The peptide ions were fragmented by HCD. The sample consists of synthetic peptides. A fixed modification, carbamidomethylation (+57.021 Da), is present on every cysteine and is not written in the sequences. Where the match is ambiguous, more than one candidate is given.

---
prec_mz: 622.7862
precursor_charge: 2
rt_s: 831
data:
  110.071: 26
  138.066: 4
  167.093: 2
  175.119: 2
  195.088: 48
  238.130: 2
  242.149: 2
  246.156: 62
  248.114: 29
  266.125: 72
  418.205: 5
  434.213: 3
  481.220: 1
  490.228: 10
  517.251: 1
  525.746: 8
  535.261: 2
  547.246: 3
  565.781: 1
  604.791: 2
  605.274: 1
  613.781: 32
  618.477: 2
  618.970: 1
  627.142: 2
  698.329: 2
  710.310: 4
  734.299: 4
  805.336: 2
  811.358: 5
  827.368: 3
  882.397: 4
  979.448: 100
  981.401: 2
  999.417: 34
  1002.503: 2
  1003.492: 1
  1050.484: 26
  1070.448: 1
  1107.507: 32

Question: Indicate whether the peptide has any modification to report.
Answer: No, none to report.

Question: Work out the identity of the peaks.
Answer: 175.119 = y1 +R, 246.156 = y2 +A, 418.205 = y4 +GD, 547.246 = y5 +E, 710.310 = y6 +Y, 811.358 = y7 +T, 882.397 = y8 +A, 979.448 = y9 +P, 490.228 = y9 2+, 1050.484 = y10 +A, 525.746 = y10 2+, 1107.507 = y11 +G, 195.088 = b2 +HG, 266.125 = b3 +A, 434.213 = b5 +PA, 535.261 = b6 +T, 698.329 = b7 +Y, 827.368 = b8 +E, 999.417 = b10 +GD, 1070.448 = b11 +A, 481.220 = y9-H2O 2+, 248.114 = b3-H2O, 517.251 = b6-H2O, 981.401 = b10-H2O, 167.093 = a2, 238.130 = a3, 613.781 = p-H2O 2+, 110.071 = H immonium

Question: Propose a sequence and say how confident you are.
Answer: HGAPATYEGDAR
How sure: 99%
Alternatives: nothing close

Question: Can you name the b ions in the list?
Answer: b2, b3, b5, b6, b7, b8, b10 and b11.

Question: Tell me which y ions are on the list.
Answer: y1, y2, y4, y5, y6, y7, y8, y9, y10 and y11.

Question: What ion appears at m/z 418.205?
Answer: Peak at m/z 418.205, assigned y4: the last 4 residues (GDAR), charge 1+.

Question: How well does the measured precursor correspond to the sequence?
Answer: The calculated m/z equals 622.7864; accordingly, the error equals -0.3 ppm.